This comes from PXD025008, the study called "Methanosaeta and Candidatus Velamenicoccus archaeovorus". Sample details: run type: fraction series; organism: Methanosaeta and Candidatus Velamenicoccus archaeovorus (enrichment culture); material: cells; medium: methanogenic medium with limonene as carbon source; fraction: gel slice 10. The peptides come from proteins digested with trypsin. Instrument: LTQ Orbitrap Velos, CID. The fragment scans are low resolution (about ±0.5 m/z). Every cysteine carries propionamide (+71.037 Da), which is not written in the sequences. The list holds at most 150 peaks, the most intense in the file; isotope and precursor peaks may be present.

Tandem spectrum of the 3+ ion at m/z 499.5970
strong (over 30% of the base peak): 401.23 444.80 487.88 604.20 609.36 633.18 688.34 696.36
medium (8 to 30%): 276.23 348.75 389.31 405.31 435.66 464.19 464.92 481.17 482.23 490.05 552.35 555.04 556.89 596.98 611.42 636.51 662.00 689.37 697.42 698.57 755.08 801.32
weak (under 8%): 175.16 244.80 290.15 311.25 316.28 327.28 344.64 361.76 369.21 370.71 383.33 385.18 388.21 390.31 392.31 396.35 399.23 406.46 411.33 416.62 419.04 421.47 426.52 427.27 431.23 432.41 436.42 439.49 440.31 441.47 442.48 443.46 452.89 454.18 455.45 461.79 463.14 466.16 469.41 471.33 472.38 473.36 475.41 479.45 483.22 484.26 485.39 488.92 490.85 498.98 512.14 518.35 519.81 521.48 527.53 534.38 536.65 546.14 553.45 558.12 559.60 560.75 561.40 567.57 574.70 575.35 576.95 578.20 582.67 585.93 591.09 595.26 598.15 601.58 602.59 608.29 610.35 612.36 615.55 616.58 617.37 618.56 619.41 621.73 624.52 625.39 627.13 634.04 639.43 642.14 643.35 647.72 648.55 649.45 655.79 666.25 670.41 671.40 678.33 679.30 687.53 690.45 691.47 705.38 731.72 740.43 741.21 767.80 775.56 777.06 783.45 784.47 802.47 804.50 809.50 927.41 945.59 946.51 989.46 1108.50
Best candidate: QTDVMIISGYLTR (near certain, 99%)
Mods: none
Chemical formula: C65H109N17O21S
Precursor error: -0.9 ppm
Bonds covered: 8 of 12
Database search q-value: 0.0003
Interpreted peaks:
y1+: 175.16
y2+: 276.23
y3+: 389.31
y4+: 552.35
y5+: 609.36
y6+: 696.36
y6++: 348.75
y7+: 809.50
y7++: 405.31
y8++: 461.79
b5+: 575.35
b6+: 688.34
b7+: 801.32
b7++: 401.23
b8++: 444.80
b9+: 945.59
b10++: 555.04
b11++: 611.42
b12++: 662.00
b8-H2O++: 435.66
b9-H2O++: 464.19
y3+ iso1: 390.31
y4+ iso1: 553.45
y5+ iso1: 610.35
b6+ iso1: 689.37
y6+ iso1: 697.42
b7+ iso1: 802.47
b9+ iso1: 946.51